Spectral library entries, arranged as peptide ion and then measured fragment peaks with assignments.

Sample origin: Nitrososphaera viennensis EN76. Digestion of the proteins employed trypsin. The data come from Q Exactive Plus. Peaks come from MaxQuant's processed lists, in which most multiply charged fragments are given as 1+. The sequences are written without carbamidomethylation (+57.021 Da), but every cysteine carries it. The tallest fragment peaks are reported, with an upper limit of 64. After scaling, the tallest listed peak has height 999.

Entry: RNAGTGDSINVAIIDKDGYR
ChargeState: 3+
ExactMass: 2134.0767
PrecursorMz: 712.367
peaks:
  170.775: 38
  173.128: 40
  175.119: 62  # y1
  186.123: 44
  223.811: 44
  320.169: 55  # y2-H2O
  371.165: 79  # b8-H2O 2+
  374.195: 45
  380.174: 126  # b8 2+
  395.204: 574  # y3
  397.216: 35
  404.017: 47
  427.704: 48  # b9-H2O 2+
  433.722: 46  # y7 2+
  490.262: 44  # y8 2+
  493.736: 124  # b10 2+
  494.722: 35
  498.941: 40
  500.252: 40  # b5
  510.231: 181  # y4
  594.805: 75
  638.325: 339  # y5
  672.303: 384  # b7
  741.327: 184  # b8-H2O
  753.354: 620  # y6
  759.339: 836  # b8
  845.442: 46
  866.439: 999  # y7
  872.418: 482  # b9
  979.518: 848  # y8
  986.466: 684  # b10
  987.457: 253
  1050.563: 744  # y9
  1057.551: 52
  1085.531: 404  # b11
  1149.636: 54  # y10
  1156.565: 256  # b12
  1263.654: 72  # y11
  1269.652: 167  # b13
  1423.751: 417
  2136.088: 124
Confidence in the match: firm